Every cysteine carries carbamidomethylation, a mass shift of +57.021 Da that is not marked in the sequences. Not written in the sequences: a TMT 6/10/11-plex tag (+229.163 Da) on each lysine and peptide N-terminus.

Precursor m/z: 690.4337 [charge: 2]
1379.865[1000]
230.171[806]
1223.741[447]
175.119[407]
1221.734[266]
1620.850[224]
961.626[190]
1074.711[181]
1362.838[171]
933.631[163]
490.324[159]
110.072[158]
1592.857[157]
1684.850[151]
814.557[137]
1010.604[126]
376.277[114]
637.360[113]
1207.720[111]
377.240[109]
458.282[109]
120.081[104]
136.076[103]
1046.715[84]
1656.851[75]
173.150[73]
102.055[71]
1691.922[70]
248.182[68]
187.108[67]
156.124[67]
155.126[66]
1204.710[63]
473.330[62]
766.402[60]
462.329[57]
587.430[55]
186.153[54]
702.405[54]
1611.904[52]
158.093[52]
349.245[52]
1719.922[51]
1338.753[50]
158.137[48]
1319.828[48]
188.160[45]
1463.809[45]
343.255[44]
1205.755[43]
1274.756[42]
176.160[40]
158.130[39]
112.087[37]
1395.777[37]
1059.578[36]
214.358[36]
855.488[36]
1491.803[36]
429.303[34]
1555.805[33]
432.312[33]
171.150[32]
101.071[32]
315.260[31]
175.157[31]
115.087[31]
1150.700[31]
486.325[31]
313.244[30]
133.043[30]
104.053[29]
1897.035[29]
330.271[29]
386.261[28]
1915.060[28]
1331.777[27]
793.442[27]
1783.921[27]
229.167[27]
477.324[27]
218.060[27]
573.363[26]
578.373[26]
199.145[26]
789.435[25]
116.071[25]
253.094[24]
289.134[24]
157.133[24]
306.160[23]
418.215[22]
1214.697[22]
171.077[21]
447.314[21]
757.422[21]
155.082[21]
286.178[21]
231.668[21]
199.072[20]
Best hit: KINFLMR
Estimated probability: 90%
Mods: only the fixed ones
Chemical formula: C58[13C]8H112N14[15N]2O13S
Theoretical neutral mass: 1378.8525 Da
Precursor mass error: +0.3 ppm
Matched intensity: 39%
Backbone bonds with an ion: 5 of 6
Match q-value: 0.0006
Protein: Small ribosomal subunit protein bS21m (MRPS21, P82921)
Species: Homo sapiens
Precursor neutral mass: 1378.853 Da
Order not fixed by the main ion series: I2-N3
Fragment ions: {"y1": 175.12, "y2": 306.16, "y6": 793.44, "b1": 587.43, "b3": 814.56, "b4": 961.63, "b5": 1074.71, "b6": 1205.76, "y1-NH3": 158.09, "y2-NH3": 289.13, "a4": 933.63, "a5": 1046.72, "p": 1379.87, "immonium M": 104.05, "immonium R-NH3": 112.09, "immonium F": 120.08, "intact tag": 230.17}

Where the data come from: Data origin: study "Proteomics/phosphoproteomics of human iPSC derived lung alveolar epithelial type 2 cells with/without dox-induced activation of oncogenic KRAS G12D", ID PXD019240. The biological material was derived from Homo sapiens. The sample: strain: iPSC line with NKX2-1 GFP and SFTPC tdTomato reporters; material: iPSC-derived alveolar epithelial type 2 cells; genotype: doxycycline-inducible KRAS G12D in AAVS1; extract: whole proteome; tmt mix: doxycycline vs vehicle. Peptides were produced with trypsin as the protease. Mass spectrometer: Q Exactive HF-X. These are deconvoluted peaks, so an ion of higher charge, the precursor included, can appear at its 1+ m/z.